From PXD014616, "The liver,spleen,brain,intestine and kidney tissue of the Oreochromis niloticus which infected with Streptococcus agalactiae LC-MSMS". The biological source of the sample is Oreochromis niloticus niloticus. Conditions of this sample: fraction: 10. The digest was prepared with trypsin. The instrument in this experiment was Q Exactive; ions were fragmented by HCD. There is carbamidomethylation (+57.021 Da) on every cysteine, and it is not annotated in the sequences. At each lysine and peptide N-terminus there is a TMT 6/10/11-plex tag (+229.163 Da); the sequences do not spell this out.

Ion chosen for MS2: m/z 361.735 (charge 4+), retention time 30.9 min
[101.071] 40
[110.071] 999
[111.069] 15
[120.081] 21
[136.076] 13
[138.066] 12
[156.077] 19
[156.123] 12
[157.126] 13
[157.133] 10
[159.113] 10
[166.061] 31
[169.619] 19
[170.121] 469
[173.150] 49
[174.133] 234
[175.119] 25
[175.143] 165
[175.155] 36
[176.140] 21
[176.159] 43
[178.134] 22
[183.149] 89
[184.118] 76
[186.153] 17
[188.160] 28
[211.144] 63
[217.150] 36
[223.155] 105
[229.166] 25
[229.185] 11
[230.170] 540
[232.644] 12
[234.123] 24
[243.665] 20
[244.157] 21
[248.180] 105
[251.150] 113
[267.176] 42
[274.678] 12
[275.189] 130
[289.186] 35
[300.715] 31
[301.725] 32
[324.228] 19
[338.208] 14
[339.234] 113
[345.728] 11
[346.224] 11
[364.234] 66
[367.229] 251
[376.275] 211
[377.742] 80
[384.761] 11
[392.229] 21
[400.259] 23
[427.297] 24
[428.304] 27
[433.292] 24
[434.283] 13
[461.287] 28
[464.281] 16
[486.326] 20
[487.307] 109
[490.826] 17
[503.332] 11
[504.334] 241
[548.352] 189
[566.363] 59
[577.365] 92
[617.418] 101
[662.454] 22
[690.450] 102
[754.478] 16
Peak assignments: 376.275 [y1 +K] | 504.334 [y2 +Q] | 617.418 [y3 +I] | 754.478 [y4 +H] | 377.742 [y4 2+] | 434.283 [y5 2+ +L] | 490.826 [y6 2+ +L] | 367.229 [b1 +H] | 184.118 [b1 2+] | 464.281 [b2 +P] | 232.644 [b2 2+] | 577.365 [b3 +L] | 289.186 [b3 2+] | 690.450 [b4 +L] | 345.728 [b4 2+] | 486.326 [y2-H2O] | 487.307 [y2-NH3] | 244.157 [y2-NH3 2+] | 339.234 [a1] | 662.454 [a4] | 183.149 [internal PL-CO] | 211.144 [internal PL] | 223.155 [internal LH-CO] | 251.150 [internal LH] | 324.228 [internal PLL] | 364.234 [internal LLH] | 461.287 [internal PLLH] | 101.071 [Q immonium] | 110.071 [H immonium] | 230.170 [tag ion]
Possible identities:
1. HPLLHIQK (99%)
Modified residues: only the fixed ones | Elemental formula: C62[13C]8H116N16[15N]2O14 | Intensity explained: 63% | Cleavages seen: 7 of 7 | From protein: Endoplasmic reticulum protein 44 (ERP44, A0A669CP63) | Location: 286-293 | Protein's organism: Oreochromis niloticus | Observed mass: 1442.911 Da | Residues the ladder does not order: none